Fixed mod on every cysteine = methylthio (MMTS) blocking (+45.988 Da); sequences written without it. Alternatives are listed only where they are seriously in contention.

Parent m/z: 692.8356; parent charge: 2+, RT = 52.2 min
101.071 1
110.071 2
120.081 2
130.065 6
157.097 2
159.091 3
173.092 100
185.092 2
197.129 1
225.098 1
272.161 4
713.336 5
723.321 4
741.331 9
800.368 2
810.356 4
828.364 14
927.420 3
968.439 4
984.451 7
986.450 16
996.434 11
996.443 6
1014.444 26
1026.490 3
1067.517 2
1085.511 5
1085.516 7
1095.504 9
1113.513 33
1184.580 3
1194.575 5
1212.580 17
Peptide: SPNSFAHSWVVPG (confidence 99%)
Mods: none
Monoisotopic mass: 1383.6571 Da
Mass error: -0.4 ppm
Bond coverage: 6 of 12
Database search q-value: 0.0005
Protein: Vitellogenin (EOD39_13742, A0A662YPA3)
Neutral mass: 1383.657 Da
Peak labels: 110.071 is Imm-H | 120.081 is Imm-F | 157.097 is a2 | 159.091 is Imm-W | 173.092 is y2 | 185.092 is b2 | 197.129 is internal VP | 225.098 is internal HS | 272.161 is y3 | 713.336 is a7 | 723.321 is b7-18 | 741.331 is b7 | 800.368 is a8 | 810.356 is b8-18 | 828.364 is b8 | 986.450 is a9 | 996.434 is b9-18 | 1014.444 is b9 | 1085.516 is a10 | 1095.504 is b10-18 | 1113.513 is b10 | 1184.580 is a11 | 1194.575 is b11-18 | 1212.580 is b11

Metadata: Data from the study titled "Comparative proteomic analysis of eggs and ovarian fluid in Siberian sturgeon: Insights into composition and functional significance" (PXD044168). Source species: Acipenser baerii. Egg proteins extracted in urea/CHAPS lysis buffer; FASP digestion with TCEP/MMTS and trypsin; Evosep One 88 min gradient on C18 AQ column; Orbitrap Exploris 480 data-dependent acquisition, top 40, HCD NCE 30%. Proteins were digested with trypsin. The mass spectrometer used for acquisition was Orbitrap Exploris 480.